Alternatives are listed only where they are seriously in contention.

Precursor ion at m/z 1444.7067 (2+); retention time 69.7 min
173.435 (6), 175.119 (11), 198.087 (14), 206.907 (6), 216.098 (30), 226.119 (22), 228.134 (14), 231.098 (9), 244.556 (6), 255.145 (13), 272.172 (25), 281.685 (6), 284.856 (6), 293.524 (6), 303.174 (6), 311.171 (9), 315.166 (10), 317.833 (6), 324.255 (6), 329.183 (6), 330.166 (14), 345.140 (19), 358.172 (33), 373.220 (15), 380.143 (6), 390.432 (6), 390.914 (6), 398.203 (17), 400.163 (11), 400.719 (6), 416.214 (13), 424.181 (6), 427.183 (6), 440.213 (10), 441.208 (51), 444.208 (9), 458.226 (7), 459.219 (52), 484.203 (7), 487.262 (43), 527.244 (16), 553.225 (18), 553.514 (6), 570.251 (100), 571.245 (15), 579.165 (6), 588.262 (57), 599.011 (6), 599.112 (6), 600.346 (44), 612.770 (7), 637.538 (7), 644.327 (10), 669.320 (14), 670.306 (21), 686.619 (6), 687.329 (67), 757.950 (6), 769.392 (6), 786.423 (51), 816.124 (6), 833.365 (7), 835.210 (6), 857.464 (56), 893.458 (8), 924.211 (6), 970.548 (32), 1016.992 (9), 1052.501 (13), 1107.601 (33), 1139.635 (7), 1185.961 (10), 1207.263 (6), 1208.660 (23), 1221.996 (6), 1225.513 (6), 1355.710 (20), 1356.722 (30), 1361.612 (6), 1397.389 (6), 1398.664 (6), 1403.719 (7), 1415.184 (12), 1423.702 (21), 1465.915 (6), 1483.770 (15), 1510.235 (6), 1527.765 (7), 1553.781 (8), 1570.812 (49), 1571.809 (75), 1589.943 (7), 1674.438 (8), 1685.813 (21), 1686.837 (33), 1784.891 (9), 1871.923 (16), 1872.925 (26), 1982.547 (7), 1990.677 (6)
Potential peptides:
1. [+43.0058]-SINTEVVAC[+57.0215]SVDSQFTHLAWINTPR	99%
Modified residues: carbamylation on the N-terminus and carbamidomethylation on C9
Formula: C125H194N36O41S
Precursor mass error: +2.3 ppm
Intensity explained: 71%
Taxon: Homo sapiens
Order taken from the database: S1-N3, V7-C9
Labelled peaks: {"y1": 175.119, "internal-NT-H2O": 198.087, "internal-NT": 216.098, "b2-H2O": 226.119, "internal-IN": 228.134, "internal-TE": 231.098, "y2-NH3": 255.145, "y2": 272.172, "internal-INT-H2O": 311.171, "internal-INT": 329.183, "internal-TEV": 330.166, "internal-NTE": 345.140, "b3": 358.172, "y3": 373.220, "b4-H2O": 441.208, "internal-NTEV": 444.208, "internal-INTE": 458.226, "b4": 459.219, "y4": 487.262, "b5-H2O": 570.251, "b5-NH3": 571.245, "b5": 588.262, "y5": 600.346, "b6-H2O": 669.320, "b6-NH3": 670.306, "b6": 687.329, "y6-NH3": 769.392, "y6": 786.423, "y7": 857.464, "y8": 970.548, "y9": 1107.601, "y10": 1208.660, "y11": 1355.710, "y11 M+1": 1356.722, "y12": 1483.770, "y13-NH3": 1553.781, "y13": 1570.812, "y13 M+1": 1571.809, "y14": 1685.813, "y15": 1784.891, "y16": 1871.923, "y16 M+1": 1872.925}

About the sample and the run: The sample under study is from Homo sapiens. Experimental condition: clinical group: histologically normal; time: fetal; material: testis; extract: basic reversed-phase peptide fractionation; method: basic reversed-phase fractionation, LTQ Orbitrap Elite; fraction: 19. The proteins had been digested by trypsin. Ions fragmented via HCD.